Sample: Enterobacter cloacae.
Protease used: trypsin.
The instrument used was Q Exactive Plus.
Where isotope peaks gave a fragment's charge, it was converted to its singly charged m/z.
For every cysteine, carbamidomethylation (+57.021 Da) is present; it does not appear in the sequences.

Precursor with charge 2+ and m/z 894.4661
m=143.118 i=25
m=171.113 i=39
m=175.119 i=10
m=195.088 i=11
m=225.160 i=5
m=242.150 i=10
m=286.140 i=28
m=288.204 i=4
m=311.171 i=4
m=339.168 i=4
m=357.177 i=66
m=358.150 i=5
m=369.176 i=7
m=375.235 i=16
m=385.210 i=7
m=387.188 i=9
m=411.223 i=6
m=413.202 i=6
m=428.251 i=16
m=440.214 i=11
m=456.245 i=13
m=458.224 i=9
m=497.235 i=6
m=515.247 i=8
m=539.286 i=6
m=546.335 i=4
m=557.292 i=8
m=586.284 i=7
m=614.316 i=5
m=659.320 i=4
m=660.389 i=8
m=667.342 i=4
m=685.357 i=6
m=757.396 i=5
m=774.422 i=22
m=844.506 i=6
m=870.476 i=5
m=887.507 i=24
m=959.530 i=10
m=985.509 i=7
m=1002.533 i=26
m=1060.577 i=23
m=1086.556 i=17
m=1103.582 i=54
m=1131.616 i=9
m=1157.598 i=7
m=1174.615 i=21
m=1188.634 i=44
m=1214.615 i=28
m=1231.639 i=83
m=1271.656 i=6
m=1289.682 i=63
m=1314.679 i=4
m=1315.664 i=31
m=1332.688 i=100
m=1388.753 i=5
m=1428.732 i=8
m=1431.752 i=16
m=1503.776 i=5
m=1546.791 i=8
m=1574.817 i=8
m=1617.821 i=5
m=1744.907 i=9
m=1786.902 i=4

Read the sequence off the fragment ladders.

A neutral mass of 1786.918 Da follows from the precursor at m/z 894.4661 with charge 2+.

y ions: C-terminus first, starting mass water plus a proton (19.018):
y1 175.119: +156.101 = R
y2 288.204: +113.085 = L/I
y3 375.235: +87.031 = S
y4 546.335: +171.100 = K(+43.01)
y6 774.422: +228.087 = maybe M + P, or N + N; order not shown
y7 887.507: +113.085 = L/I
y8 1002.533: +115.026 = D
y9 1103.582: +101.049 = T
y10 1174.615: +71.033 = A
y11 1231.639: +57.024 = G
y12 1332.688: +101.049 = T
y13 1431.752: +99.064 = V
y14 1546.791: +115.039 = D
y15 1617.821: +71.030 = A
Mass difference, last y ion to MH+: 170.10 = maybe A + V, or G + L/I; order not shown

The b ions, taken from the N-terminus, build up from a proton (1.007):
b2 171.113: +170.106 = maybe A + V, or G + L/I; order not shown
b3 242.150: +71.037 = A
b4 357.177: +115.027 = D
b5 456.245: +99.068 = V
b6 557.292: +101.047 = T
b7 614.316: +57.024 = G
b8 685.357: +71.041 = A

Together the steps give <gap 170.106>ADVTGATDL<gap 228.087>K(carb)SLR, with each open stretch written as its mass. I and L are not distinguished.

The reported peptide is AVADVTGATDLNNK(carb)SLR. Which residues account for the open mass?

The gap of 170.106 is AV, calculated 170.106.
The gap of 228.087 is NN, calculated 228.086.
The peptide's calculated mass is 1786.917 Da.

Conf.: fairly high
Peak assignments:
y1+	175.119
y2+	288.204
y3+	375.235
y4+	546.335
y6+	774.422
y7+	887.507
y8+	1002.533
y9+	1103.582
y10+	1174.615
y11+	1231.639
y12+	1332.688
y13+	1431.752
y14+	1546.791
y15+	1617.821
b2+	171.113
b3+	242.150
b4+	357.177
b5+	456.245
b6+	557.292
b7+	614.316
b8+	685.357
y6-NH3+	757.396
y7-NH3+	870.476
y8-NH3+	985.509
y9-NH3+	1086.556
y10-NH3+	1157.598
y11-NH3+	1214.615
y12-H2O+	1314.679
y12-NH3+	1315.664
b4-H2O+	339.168
b6-H2O+	539.286
b8-H2O+	667.342
a2+	143.118
a5+	428.251
internal-VAD	286.140
internal-VADV	385.210
internal-ADVT	387.188